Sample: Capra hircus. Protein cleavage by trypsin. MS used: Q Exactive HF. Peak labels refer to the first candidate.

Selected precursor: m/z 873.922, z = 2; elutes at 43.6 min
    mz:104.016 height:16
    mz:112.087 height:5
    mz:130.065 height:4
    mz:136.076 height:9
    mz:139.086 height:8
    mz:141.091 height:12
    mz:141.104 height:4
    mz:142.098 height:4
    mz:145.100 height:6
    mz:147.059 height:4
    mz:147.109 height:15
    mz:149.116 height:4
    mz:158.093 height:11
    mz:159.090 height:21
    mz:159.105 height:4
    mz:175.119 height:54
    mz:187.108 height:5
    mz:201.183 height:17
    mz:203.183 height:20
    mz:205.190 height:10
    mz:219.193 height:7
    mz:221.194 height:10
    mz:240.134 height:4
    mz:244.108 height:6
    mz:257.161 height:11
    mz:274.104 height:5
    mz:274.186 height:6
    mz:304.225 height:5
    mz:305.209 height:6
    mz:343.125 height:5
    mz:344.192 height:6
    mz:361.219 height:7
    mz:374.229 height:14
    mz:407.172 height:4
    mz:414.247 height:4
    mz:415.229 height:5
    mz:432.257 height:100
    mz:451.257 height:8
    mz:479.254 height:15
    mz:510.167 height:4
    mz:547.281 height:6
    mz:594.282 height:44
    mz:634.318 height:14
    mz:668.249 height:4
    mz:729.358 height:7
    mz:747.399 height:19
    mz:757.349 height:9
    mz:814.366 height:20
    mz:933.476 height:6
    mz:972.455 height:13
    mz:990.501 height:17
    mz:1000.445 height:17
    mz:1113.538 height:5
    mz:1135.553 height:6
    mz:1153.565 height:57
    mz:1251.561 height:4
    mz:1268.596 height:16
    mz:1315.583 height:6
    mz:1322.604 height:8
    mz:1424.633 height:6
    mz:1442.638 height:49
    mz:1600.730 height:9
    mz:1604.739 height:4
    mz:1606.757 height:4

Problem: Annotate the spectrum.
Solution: 432.257: y4; 1153.565: y10; 175.119: y1; 594.282: b2; 159.090: immonium W; 814.366: b4; 747.399: y7; 990.501: y9; 1000.445: b5; 1268.596: y11; 479.254: b1; 634.318: y6; 972.455: a5; 257.161: y2-NH3; 158.093: y1-NH3; 136.076: immonium Y; 757.349: b3; 451.257: a1; 729.358: a3; 361.219: y3; 933.476: y8; 344.192: y3-NH3; 274.186: y2; 244.108: int GW; 1315.583: b8; 1135.553: y10-H2O; 547.281: y5; 187.108: int SV; 415.229: y4-NH3; 1113.538: b6; 274.104: int SDA; 112.087: immonium R-NH3; 414.247: y4-H2O; 1251.561: y11-NH3; 407.172: int YGW

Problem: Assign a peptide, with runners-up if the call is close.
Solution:
1) (itraq8)-C(pam)DYGWLSDASVR	strong

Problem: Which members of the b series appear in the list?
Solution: b1, b2, b3, b4, b5, b6 and b8.

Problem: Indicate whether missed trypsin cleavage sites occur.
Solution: None.

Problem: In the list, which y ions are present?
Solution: y1, y2, y3, y4, y5, y6, y7, y8, y9, y10 and y11.

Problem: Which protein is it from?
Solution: Versican core protein (VCAN, A0A452G645), residues 295 to 306.